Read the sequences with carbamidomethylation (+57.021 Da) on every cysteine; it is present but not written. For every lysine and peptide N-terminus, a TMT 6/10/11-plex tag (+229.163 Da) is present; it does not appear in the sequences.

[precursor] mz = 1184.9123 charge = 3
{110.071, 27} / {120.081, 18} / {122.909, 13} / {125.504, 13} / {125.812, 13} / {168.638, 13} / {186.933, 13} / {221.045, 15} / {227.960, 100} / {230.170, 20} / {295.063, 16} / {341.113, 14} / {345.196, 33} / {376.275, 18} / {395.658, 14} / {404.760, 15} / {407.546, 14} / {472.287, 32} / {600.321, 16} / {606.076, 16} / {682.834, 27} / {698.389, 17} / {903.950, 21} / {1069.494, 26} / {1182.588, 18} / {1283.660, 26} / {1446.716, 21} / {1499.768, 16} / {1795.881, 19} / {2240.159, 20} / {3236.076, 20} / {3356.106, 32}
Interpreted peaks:
m/z 472.287: y4
m/z 1283.660: y11
m/z 1446.716: y12
m/z 345.196: b1
m/z 600.321: b4
m/z 1069.494: b9
m/z 1182.588: b10
m/z 1499.768: b13
m/z 110.071: Imm-H
m/z 120.081: Imm-F
m/z 230.170: intact tag
Peptide call: DPASPEGGEIIFGGSDPNHYTGEFTYLPVTR (highly likely, 90%)
PTMs: only the fixed ones | Elemental formula: C157[13C]4H235N38[15N]O52 | Monoisotopic mass: 3551.7048 Da | Precursor mass error: +2.9 ppm | Share of listed intensity explained: 36% | Bond coverage: 8 of 30 | Neutral mass: 3551.715 Da

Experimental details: The sample analysed here came from Drosophila melanogaster. Experimental condition: material: embryos; time: 18-24 h after egg laying; extract: anti-HA immunoprecipitation; mixed conditions: BRWD3-HA IP and Oregon-R control IP, 3 replicates each. The digestion used trypsin. Fragmentation was carried out by HCD, with Orbitrap Fusion as the instrument.